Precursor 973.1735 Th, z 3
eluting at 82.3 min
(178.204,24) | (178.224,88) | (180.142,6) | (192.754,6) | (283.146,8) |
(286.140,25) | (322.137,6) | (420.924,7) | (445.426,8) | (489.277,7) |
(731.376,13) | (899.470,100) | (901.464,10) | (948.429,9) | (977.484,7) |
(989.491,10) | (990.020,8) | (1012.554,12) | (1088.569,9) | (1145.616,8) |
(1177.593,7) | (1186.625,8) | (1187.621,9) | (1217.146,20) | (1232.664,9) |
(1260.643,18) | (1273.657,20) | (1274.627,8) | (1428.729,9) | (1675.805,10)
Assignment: GLDLSSGLVVTSLC(+57.02)K(+114.04)SSSLPASQNNLR (0.90)
Mods: carbamidomethylation on C14 and a diglycine remnant of ubiquitin on K15 | Molecular formula: C121H209N37O44S | Calculated monoisotopic mass: 2916.4975 Da | Precursor mass error: +0.4 ppm | Matched intensity: 42% | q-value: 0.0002 | Measured neutral mass: 2916.499 Da | Stretches of unproven order: G1-D3, L4-L13, C14-K15, P20-A21, S22-R27
Fragment annotation:
286.14  b3
731.38  y6
899.47  y8
901.46  b17-NH3++
1012.55  y9
1186.63  y11
1187.62  y11 13C
1273.66  y12
1675.81  y14

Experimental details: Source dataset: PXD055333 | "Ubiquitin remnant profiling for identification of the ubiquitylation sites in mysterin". Organism of origin: Homo sapiens. Sample conditions: strain: HEK293T; material: cells; genotype: mysterin wild type overexpression; extract: K-ε-GG ubiquitin remnant peptide enrichment. Proteins were subjected to digestion with trypsin. Run on Orbitrap Fusion Lumos, fragmented with HCD.